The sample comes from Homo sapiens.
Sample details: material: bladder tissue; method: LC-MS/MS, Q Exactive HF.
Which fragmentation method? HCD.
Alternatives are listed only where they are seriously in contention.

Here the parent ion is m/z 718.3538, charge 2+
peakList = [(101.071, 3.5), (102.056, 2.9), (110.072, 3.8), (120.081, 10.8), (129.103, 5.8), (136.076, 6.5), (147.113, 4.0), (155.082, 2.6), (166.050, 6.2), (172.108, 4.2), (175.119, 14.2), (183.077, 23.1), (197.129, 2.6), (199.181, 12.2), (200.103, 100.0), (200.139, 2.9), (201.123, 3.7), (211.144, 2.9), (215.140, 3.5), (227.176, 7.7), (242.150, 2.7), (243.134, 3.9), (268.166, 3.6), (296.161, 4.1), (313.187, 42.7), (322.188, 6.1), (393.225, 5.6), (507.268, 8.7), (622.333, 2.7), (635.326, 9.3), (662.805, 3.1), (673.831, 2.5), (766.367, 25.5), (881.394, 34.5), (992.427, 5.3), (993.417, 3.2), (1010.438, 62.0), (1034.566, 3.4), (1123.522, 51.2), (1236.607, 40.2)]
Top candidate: AQLLEDMQNAFR (prob. 0.99)
Monoisotopic mass: 1434.6925 Da; Mass error: +0.3 ppm; Share of listed intensity explained: 90%; Bonds covered: 10 of 11; Taxon: Homo sapiens
Peak labels:
ion	m/z
imm(Q)	101.071
imm(E)	102.056
imm(F)	120.081
a2	172.108
y1	175.119
b2-NH3	183.077
internal LL-CO	199.181
b2	200.103
internal LE-CO	215.140
internal LL	227.176
internal QL	242.150
internal LE	243.134
b3-NH3	296.161
b3	313.187
y2	322.188
y3	393.225
y4	507.268
y5	635.326
y11-H2O++	673.831
y6	766.367
y7	881.394
y8-H2O	992.427
y8-NH3	993.417
y8	1010.438
y9	1123.522
y10	1236.607